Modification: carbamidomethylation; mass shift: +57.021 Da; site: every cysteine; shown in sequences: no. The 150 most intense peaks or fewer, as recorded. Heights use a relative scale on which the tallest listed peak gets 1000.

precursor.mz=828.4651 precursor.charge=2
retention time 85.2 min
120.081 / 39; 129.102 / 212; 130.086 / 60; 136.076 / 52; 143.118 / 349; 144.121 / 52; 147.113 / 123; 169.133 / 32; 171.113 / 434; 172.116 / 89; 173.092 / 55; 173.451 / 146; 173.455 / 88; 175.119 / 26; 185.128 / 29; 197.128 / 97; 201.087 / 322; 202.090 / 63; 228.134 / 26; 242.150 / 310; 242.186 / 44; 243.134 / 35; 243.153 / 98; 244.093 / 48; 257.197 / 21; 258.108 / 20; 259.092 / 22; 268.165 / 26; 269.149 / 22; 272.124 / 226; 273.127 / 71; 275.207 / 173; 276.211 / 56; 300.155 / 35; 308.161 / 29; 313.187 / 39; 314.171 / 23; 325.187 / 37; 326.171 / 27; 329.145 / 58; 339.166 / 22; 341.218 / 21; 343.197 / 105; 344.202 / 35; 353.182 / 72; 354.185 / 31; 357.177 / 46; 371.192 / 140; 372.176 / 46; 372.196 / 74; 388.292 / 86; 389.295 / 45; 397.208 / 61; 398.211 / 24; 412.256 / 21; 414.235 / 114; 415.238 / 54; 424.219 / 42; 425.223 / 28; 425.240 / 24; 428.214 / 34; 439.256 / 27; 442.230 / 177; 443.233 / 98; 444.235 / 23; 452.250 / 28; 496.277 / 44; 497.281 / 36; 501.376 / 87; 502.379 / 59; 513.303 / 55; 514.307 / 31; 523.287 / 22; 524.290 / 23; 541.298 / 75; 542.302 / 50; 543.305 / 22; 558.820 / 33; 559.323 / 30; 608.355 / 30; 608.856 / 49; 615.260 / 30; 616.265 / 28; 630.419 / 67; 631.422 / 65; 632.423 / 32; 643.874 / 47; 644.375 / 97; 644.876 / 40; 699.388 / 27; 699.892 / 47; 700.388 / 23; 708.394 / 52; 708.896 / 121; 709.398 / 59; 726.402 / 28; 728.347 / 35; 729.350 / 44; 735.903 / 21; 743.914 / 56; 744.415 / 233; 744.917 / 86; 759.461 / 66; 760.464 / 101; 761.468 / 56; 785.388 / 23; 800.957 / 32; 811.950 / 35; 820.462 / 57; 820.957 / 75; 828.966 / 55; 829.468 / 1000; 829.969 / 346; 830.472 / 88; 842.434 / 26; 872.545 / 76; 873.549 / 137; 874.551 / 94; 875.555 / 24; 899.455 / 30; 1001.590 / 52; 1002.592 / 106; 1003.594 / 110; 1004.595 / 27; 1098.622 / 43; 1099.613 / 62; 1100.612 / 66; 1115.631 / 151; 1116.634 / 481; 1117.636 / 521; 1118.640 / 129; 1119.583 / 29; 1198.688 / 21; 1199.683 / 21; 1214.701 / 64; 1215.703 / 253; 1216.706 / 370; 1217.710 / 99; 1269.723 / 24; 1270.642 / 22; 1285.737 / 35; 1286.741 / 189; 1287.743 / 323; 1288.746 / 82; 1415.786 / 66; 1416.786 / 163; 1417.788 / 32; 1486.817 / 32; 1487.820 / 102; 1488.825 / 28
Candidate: GLAEAVNELEELLKK
Probability: 0.99
Elemental formula: C73H126N18O25; Calculated monoisotopic mass: 1654.9142 Da; Precursor mass error: +0.9 ppm; Matched intensity: 34%; Bond coverage: 13 of 14; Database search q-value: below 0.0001; Protein: Fumarate reductase flavoprotein subunit (frdA, A0AA86AJI6); Location: 491-505; Species: Sulfurospirillum multivorans; Neutral mass: 1654.916 Da; Stretches of unproven order: G1-L2
Marked peaks: 129.102 is y1-H2O | 130.086 is y1-NH3 | 143.118 is a2 | 144.121 is a2 13C | 147.113 is y1 | 171.113 is b2 | 172.116 is b2 13C | 242.150 is b3 | 243.153 is b3 13C | 257.197 is y2-H2O | 272.124 is internal-AEA | 273.127 is internal-AEA 13C | 275.207 is y2 | 276.211 is y2 13C | 300.155 is internal-EAV | 314.171 is internal-LAE | 339.166 is internal-NEL-H2O | 343.197 is a4 | 344.202 is a4 13C | 353.182 is b4-H2O | 354.185 is b4-H2O 13C | 357.177 is internal-NEL | 371.192 is b4 | 372.176 is internal-ELE | 372.196 is b4 13C | 388.292 is y3 | 389.295 is y3 13C | 414.235 is a5 | 415.238 is a5 13C | 424.219 is b5-H2O | 442.230 is b5 | 443.233 is b5 13C | 444.235 is b5 13C2 | 501.376 is y4 | 502.379 is y4 13C | 513.303 is a6 | 514.307 is a6 13C | 523.287 is b6-H2O | 541.298 is b6 | 542.302 is b6 13C | 543.305 is b6 13C2 | 630.419 is y5 | 759.461 is y6 | 872.545 is y7 | 1001.590 is y8 | 1115.631 is y9 | 1214.701 is y10 | 1285.737 is y11

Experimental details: Species in the dataset: Sulfurospirillum multivorans and Sulfurospirillum cavolei NBRC 109482. Conditions of this sample: material: cells; extract: crude extract, short SDS gel cleanup. Digestion enzyme: trypsin. Tandem mass spectra were obtained on Orbitrap Fusion by means of HCD fragmentation.